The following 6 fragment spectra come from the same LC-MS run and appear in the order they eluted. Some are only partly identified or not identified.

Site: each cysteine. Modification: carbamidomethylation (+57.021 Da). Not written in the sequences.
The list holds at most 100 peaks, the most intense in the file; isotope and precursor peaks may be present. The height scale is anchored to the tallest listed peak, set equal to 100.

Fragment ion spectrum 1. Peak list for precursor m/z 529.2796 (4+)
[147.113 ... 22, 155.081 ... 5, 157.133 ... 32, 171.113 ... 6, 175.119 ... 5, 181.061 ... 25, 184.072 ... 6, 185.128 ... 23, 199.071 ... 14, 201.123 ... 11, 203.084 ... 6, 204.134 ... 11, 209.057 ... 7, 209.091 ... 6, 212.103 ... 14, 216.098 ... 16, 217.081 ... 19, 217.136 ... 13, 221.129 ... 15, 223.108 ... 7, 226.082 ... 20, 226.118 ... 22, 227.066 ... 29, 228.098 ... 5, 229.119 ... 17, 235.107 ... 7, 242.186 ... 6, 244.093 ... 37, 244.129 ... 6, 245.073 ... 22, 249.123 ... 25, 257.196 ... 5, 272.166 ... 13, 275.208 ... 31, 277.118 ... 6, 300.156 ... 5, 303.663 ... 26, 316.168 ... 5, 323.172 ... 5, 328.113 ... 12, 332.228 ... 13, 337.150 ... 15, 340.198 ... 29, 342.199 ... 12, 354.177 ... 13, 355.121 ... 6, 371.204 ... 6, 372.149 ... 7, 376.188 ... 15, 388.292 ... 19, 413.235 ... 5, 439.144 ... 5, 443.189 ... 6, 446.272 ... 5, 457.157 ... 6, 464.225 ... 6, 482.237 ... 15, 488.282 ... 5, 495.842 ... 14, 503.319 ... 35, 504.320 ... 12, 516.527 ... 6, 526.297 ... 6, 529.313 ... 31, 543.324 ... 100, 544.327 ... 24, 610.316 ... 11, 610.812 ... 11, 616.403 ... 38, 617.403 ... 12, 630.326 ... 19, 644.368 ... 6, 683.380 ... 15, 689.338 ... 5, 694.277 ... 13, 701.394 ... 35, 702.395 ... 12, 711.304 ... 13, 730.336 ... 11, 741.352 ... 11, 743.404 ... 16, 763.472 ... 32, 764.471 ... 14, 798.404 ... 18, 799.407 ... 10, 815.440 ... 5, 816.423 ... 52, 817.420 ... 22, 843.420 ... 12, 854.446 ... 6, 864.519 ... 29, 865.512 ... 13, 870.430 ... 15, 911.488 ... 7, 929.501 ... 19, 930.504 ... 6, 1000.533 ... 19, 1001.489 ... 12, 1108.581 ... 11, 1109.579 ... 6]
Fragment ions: y1+ at 147.113, y2+ at 204.134, a2+ at 216.098, b2-H2O+ at 226.082, b2-NH3+ at 227.066, b2+ at 244.093, y5++ at 272.166, internal AID at 300.156, internal AMI at 316.168, y3+ at 332.228, internal PNK at 340.198, y7-H2O++ at 342.199, b3-NH3+ at 355.121, b3+ at 372.149, b4+ at 443.189, y4+ at 446.272, y5-NH3+ at 526.297, y5+ at 543.324, y5+ 13C at 544.327, y6+ at 644.368, y7-H2O+ at 683.380, y7+ at 701.394, y7+ 13C at 702.395, y8-H2O+ at 798.404, y8-H2O+ 13C at 799.407, y8+ at 816.423, y8+ 13C at 817.420, b8+ at 870.430, y9-H2O+ at 911.488, y9+ at 929.501, y9+ 13C at 930.504, y10+ at 1000.533
ID: DQQAIDKAMIALDGTPNKGK
Estimated probability: 99%
Calculated monoisotopic mass: 2113.0838 Da | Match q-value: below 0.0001

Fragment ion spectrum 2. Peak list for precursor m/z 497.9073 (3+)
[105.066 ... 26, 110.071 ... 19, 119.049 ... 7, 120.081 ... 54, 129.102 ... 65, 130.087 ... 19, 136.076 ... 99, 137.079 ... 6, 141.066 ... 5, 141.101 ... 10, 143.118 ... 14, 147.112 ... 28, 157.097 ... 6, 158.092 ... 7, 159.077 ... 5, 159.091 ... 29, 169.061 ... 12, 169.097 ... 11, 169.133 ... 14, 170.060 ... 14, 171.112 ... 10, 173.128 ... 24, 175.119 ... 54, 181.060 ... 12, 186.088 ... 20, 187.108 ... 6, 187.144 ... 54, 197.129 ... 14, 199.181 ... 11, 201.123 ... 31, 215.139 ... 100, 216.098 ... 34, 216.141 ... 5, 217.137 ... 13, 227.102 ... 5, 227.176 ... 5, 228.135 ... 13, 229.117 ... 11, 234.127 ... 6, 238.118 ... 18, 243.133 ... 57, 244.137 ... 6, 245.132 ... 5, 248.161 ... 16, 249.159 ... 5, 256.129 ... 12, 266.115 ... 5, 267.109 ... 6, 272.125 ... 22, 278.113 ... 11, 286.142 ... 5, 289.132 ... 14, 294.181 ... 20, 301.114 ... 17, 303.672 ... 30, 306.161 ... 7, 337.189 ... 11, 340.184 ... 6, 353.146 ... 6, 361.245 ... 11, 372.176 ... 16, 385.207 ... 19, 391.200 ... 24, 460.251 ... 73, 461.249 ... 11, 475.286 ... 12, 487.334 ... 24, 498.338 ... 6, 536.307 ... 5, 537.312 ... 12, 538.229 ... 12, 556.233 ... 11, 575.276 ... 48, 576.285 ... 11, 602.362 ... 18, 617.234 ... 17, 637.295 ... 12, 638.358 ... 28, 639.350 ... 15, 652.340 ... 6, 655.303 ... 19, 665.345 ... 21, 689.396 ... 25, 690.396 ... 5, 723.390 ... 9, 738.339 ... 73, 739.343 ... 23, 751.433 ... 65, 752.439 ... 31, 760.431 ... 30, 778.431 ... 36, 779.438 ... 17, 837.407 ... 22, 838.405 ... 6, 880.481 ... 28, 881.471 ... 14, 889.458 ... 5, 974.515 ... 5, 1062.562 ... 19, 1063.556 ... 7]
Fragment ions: Imm-Y at 136.076, Imm-Y 13C at 137.079, a2+ at 158.092, b2-NH3+ at 169.061, y1+ at 175.119, b2+ at 186.088, internal PAS-H2O at 238.118, internal PAS at 256.129, internal DGV at 272.125, internal GVE at 286.142, b3+ at 301.114, y4+ at 460.251, b6-H2O+ at 538.229, b6+ at 556.233, y5+ at 575.276, y5+ 13C at 576.285, b7-H2O+ at 637.295, b7+ at 655.303, y6+ at 738.339, y6+ 13C at 739.343, y7+ at 837.407, y7+ 13C at 838.405
ID: NADPASVVYDGVER
Estimated probability: 99%
Calculated monoisotopic mass: 1490.7001 Da | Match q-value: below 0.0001

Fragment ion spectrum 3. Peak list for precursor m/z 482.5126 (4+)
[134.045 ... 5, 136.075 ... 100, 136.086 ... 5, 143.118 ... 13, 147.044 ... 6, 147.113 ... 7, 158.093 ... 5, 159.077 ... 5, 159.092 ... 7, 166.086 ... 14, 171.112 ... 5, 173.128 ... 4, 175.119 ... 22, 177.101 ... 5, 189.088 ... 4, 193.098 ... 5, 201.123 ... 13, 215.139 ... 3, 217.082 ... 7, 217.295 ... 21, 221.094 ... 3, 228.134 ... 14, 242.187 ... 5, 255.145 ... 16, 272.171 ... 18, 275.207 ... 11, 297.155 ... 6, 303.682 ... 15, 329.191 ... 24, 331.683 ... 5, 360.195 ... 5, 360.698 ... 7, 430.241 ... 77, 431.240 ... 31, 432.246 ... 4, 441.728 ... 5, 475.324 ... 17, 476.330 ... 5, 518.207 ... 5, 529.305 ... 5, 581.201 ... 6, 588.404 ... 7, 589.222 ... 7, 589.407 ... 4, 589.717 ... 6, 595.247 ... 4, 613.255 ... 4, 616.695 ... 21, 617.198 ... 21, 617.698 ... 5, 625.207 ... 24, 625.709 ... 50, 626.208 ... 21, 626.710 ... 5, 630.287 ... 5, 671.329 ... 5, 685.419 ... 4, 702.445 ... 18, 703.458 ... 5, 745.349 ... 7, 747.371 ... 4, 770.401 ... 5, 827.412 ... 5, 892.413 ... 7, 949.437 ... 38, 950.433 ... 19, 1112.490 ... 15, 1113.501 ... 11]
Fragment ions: Imm-Y at 136.075, y1+ at 147.113, a2+ at 193.098, b2+ at 221.094, y2+ at 275.207, y4+ at 475.324, y4+ 13C at 476.330, y5+ at 588.404, y5+ 13C at 589.407, y6-NH3+ at 685.419, y6+ at 702.445, b8-H2O+ at 892.413, b10+ at 1112.490, b10+ 13C at 1113.501
ID: YGFGRDTLSDINLSIKK
Estimated probability: 90%
Calculated monoisotopic mass: 1926.0211 Da | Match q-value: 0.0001

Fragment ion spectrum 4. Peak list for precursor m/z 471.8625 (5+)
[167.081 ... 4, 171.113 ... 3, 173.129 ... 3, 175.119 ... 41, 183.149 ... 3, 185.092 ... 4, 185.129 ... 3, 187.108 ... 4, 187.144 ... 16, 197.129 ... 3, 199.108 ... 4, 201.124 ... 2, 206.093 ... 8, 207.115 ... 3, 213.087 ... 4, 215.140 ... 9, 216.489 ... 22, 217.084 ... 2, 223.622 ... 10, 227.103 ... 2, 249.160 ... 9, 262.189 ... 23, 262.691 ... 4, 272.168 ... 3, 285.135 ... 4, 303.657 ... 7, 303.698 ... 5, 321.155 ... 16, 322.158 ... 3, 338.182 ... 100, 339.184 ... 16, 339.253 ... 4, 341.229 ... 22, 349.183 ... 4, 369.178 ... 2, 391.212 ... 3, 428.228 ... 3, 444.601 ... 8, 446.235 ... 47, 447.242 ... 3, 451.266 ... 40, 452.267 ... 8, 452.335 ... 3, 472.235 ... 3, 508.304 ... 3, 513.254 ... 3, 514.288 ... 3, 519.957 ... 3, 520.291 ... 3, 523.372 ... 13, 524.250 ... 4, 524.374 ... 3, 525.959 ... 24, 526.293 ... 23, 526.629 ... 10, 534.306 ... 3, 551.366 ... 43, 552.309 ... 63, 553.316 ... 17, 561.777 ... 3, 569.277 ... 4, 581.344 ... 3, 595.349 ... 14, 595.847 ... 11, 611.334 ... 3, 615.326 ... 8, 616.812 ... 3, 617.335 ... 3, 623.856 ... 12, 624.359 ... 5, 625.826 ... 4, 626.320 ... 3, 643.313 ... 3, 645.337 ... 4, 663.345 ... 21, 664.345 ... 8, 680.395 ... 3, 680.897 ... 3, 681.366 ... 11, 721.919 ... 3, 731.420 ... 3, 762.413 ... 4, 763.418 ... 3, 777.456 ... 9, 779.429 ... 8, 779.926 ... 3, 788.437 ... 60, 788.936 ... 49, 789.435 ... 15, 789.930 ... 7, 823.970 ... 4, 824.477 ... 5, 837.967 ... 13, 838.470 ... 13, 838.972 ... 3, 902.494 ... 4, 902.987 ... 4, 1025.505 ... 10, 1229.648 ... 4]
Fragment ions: internal GL at 171.113, y1+ at 175.119, b2+ at 185.129, internal LT-CO at 187.144, internal LT-H2O at 197.129, internal PE-CO at 199.108, internal LT at 215.140, internal TD at 217.084, internal PE at 227.103, internal FH at 285.135, y2-NH3+ at 321.155, y2-NH3+ 13C at 322.158, y2+ at 338.182, y2+ 13C at 339.184, b3+ at 341.229, y3+ at 451.266, y3+ 13C at 452.267, a5+ at 523.372, a5+ 13C at 524.374, b14+++ at 525.959, b14+++ 13C at 526.293, b14+++ 13C2 at 526.629, y4-H2O+ at 534.306, b5+ at 551.366, y4+ at 552.309, y4+ 13C at 553.316, b10++ at 595.349, b10++ 13C at 595.847, b11++ at 623.856, b11++ 13C at 624.359, y5-H2O+ at 663.345, y5-H2O+ 13C at 664.345, b12++ at 680.395, b12++ 13C at 680.897, b13-H2O++ at 721.919, y6-H2O+ at 762.413, y6-H2O+ 13C at 763.418, b7+ at 777.456, b14-H2O++ at 779.429, b14-H2O++ 13C at 779.926, b14++ at 788.437, b14++ 13C at 788.936, b14++ 13C2 at 789.435, b14++ 13C3 at 789.930, b15++ at 837.967, b15++ 13C at 838.470, b15++ 13C2 at 838.972, b16++ at 902.494
ID: ALRPLPEKFHGLTDVETIYR
Estimated probability: 99%
Calculated monoisotopic mass: 2354.2747 Da | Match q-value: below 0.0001

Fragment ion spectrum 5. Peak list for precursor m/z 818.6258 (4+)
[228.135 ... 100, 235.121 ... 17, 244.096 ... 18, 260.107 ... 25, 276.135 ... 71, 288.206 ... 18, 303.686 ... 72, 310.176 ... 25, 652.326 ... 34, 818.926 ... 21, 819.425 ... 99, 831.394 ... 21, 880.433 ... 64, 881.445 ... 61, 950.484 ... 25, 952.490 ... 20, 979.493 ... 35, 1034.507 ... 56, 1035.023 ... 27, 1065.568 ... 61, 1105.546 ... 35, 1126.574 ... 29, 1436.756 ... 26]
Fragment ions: b3+ at 228.135, internal AFG at 276.135, y2+ at 310.176, y5+ at 652.326, y7+ at 880.433, y8+ at 979.493, y9+ at 1126.574
ID: GVAFGAM[Oxidation]FPHSTDTMHQANEFVEVNDLYK
Estimated probability: 30%
Runners-up: GVAFGAMFPHSTDTM[Oxidation]HQANEFVEVNDLYK - 30%
The doubt is over which residue is modified.

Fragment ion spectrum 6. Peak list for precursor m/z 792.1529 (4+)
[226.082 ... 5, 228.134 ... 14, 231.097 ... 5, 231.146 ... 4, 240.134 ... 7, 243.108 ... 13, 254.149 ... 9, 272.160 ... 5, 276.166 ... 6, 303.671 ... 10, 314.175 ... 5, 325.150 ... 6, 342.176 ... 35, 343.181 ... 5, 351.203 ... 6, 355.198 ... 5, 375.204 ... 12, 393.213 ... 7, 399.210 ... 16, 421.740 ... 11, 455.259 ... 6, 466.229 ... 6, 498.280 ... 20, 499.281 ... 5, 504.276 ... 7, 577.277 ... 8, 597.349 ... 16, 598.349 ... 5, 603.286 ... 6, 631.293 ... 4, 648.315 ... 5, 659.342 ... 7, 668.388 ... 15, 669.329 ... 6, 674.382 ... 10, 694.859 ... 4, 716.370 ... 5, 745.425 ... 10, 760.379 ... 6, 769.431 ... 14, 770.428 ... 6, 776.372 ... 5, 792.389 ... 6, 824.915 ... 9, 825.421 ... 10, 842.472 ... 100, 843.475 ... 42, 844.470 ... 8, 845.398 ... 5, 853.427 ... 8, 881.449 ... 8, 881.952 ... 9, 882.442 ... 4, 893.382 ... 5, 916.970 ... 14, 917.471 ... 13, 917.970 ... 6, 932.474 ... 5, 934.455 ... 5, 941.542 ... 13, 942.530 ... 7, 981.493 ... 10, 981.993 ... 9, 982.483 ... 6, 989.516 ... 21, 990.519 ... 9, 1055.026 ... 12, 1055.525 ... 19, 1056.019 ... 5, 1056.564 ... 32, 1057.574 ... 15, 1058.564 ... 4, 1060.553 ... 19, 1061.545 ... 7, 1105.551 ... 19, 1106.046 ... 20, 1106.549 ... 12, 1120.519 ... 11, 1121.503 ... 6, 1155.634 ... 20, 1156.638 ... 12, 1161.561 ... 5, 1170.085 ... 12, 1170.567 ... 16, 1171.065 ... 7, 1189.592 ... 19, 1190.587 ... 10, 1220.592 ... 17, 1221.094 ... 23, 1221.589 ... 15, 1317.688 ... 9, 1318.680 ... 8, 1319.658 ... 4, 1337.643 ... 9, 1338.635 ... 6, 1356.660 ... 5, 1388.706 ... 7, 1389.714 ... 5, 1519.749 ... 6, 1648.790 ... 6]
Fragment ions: internal IGT-H2O at 254.149, internal IGT at 272.160, b3-NH3+ at 325.150, b3+ at 342.176, b3+ 13C at 343.181, y3+ at 399.210, b4+ at 455.259, y4+ at 498.280, y4+ 13C at 499.281, y5+ at 597.349, y5+ 13C at 598.349, y12++ at 659.342, y6+ at 668.388, y13++ at 694.859, y14++ at 760.379, y7+ at 769.431, y7+ 13C at 770.428, y15++ at 824.915, y15++ 13C at 825.421, y16++ at 881.449, y16++ 13C at 881.952, y17++ at 916.970, y17++ 13C at 917.471, y17++ 13C2 at 917.970, y18++ at 981.493, y18++ 13C at 981.993, y9+ at 989.516, y9+ 13C at 990.519, y19++ at 1055.026, y19++ 13C at 1055.525, y19++ 13C2 at 1056.019, y10+ at 1060.553, y20++ at 1105.551, y20++ 13C at 1106.046, y20++ 13C2 at 1106.549, y21-NH3++ at 1161.561, y21++ at 1170.085, y11+ at 1189.592, y11+ 13C at 1190.587, y22++ at 1220.592, y22++ 13C at 1221.094, y22++ 13C2 at 1221.589, y12+ at 1317.688, y12+ 13C at 1318.680, y13+ at 1388.706, y13+ 13C at 1389.714, y14+ at 1519.749, y15+ at 1648.790
ID: VNQIGTLTETFEAIEMAKEAGYTAVVSHR
Estimated probability: 99%
Calculated monoisotopic mass: 3164.5812 Da | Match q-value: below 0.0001
Probably co-isolated: ATGMQDEDFEKPIVGVISTWAENTPCNIHLHDFGK (5+, m/z 792.18): y3+ at 351.203, y4+ at 466.229, y5+ at 603.286, y6+ at 716.370, y7+ at 853.427, y11+ at 1337.643

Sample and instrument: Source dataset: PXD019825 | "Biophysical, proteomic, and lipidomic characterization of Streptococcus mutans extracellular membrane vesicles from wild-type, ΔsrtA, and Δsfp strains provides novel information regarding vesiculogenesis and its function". Organism of origin: Streptococcus mutans serotype C. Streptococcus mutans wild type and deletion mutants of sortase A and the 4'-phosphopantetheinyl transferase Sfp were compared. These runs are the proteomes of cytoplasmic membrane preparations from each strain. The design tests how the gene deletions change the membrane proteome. Bligh and Dyer protein extraction, trypsin/Lys-C digestion, nanoLC on C18 with a 260 min gradient, Q Exactive HF Orbitrap, label-free, data-dependent acquisition. Recorded for this sample: material: cytoplasmic membrane; medium: Terleckyj defined medium; genotype: wild type. Cleaved with trypsin. Data acquired on Q Exactive HF.